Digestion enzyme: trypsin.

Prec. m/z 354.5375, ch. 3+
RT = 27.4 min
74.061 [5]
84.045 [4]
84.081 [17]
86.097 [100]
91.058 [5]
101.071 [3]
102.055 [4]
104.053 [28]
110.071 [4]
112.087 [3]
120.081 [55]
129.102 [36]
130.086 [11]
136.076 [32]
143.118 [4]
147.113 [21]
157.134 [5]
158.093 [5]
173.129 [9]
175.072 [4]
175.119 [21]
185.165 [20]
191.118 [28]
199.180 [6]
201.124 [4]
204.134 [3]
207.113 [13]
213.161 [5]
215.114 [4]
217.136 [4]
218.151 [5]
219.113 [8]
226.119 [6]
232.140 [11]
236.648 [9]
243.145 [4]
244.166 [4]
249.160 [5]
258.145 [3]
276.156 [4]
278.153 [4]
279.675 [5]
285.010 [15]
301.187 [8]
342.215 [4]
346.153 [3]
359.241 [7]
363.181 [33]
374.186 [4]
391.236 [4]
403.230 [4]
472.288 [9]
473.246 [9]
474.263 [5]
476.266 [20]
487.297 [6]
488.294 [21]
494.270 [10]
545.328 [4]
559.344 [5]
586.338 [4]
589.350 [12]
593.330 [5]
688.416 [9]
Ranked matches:
  MNKVILMGR [very high]
Modifications: none | Theoretical neutral mass: 1060.5885 Da | Precursor error: +2.0 ppm | Share of listed intensity explained: 39% | Bond coverage: 6 of 8 | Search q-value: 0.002 | Neutral mass: 1060.591 Da
Annotation: 175.12 [y1] | 232.14 [y2] | 363.18 [y3] | 476.27 [y4] | 589.35 [y5] | 688.42 [y6] | 374.19 [b3] | 473.25 [b4] | 586.34 [b5] | 158.09 [y1-NH3] | 215.11 [y2-NH3] | 346.15 [y3-NH3] | 342.22 [internal NKV] | 84.08 [K-NH3 immonium] | 86.10 [L/I immonium] | 104.05 [M immonium] | 112.09 [R-NH3 immonium]